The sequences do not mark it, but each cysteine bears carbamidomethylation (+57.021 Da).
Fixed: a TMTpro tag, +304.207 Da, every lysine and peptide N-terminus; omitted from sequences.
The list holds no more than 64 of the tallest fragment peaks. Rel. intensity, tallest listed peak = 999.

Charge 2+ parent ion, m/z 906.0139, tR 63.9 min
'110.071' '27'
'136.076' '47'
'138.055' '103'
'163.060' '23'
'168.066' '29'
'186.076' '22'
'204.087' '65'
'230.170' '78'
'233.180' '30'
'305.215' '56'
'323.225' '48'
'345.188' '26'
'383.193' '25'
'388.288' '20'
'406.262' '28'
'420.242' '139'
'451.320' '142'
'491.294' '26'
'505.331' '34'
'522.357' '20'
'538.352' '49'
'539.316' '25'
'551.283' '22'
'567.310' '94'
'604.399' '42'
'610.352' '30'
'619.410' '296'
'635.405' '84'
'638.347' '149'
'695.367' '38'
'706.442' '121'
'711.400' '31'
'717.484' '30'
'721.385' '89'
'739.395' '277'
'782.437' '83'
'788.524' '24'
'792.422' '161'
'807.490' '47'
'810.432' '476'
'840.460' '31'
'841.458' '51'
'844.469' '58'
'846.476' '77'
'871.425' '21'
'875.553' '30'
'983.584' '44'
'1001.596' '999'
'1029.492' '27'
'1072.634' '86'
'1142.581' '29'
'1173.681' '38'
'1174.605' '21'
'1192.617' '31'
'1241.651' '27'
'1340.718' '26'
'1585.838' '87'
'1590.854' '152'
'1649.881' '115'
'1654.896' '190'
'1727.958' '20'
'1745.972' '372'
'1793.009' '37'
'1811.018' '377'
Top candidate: DFATAPPTSPAK
Match confidence: 99%
Mods: only the fixed ones; Explained intensity: 64%; Cleavages seen: 10 of 11; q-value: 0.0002; Observed mass: 1810.013 Da
Fragment assignments:
'110.071' '27' <?>
'136.076' '47' <?>
'138.055' '103' <?>
'163.060' '23' <?>
'168.066' '29' <?>
'186.076' '22' <?>
'204.087' '65' <?>
'230.170' '78' <?>
'233.180' '30' <?>
'305.215' '56' <intact tag>
'323.225' '48' <?>
'345.188' '26' <?>
'383.193' '25' <int. PPTS>
'388.288' '20' <?>
'406.262' '28' <?>
'420.242' '139' <b1+>
'451.320' '142' <y1+>
'491.294' '26' <?>
'505.331' '34' <y2-NH3+>
'522.357' '20' <y2+>
'538.352' '49' <?>
'539.316' '25' <a2+>
'551.283' '22' <int. PPTSPA>
'567.310' '94' <b2+>
'604.399' '42' <?>
'610.352' '30' <a3+>
'619.410' '296' <y3+>
'635.405' '84' <?>
'638.347' '149' <b3+>
'695.367' '38' <?>
'706.442' '121' <y4+>
'711.400' '31' <a4+>
'717.484' '30' <?>
'721.385' '89' <b4-H2O+>
'739.395' '277' <b4+>
'782.437' '83' <a5+>
'788.524' '24' <?>
'792.422' '161' <b5-H2O+>
'807.490' '47' <y5+>
'810.432' '476' <b5+>
'840.460' '31' <?>
'841.458' '51' <?>
'844.469' '58' <?>
'846.476' '77' <?>
'871.425' '21' <?>
'875.553' '30' <?>
'983.584' '44' <y7-H2O+>
'1001.596' '999' <y7+>
'1029.492' '27' <?>
'1072.634' '86' <y8+>
'1142.581' '29' <?>
'1173.681' '38' <y9+>
'1174.605' '21' <b9-H2O+>
'1192.617' '31' <b9+>
'1241.651' '27' <?>
'1340.718' '26' <?>
'1585.838' '87' <?>
'1590.854' '152' <?>
'1649.881' '115' <?>
'1654.896' '190' <?>
'1727.958' '20' <?>
'1745.972' '372' <?>
'1793.009' '37' <?>
'1811.018' '377' <precursor+>

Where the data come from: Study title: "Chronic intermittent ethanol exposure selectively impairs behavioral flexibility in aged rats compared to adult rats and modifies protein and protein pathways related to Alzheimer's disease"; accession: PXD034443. Material from Rattus norvegicus was analysed. Young adult (8 weeks) and aged (70 weeks) rats received ethanol or water by gavage every other day ten times, then were tested for spatial memory and behavioral flexibility. Hippocampal proteomes and phosphoproteomes were compared between ethanol- and water-treated rats within each age group using TMTpro multiplexing, with one plex per age group fractionated into many runs. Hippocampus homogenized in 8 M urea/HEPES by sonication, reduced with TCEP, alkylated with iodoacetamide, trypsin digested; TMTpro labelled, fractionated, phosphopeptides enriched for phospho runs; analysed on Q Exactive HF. The sample: material: hippocampus; time: young adult (8 weeks old at start); tmt mix: ethanol gavage and water gavage rats; fraction: 3. The peptides result from digestion with trypsin. Recorded on Q Exactive HF.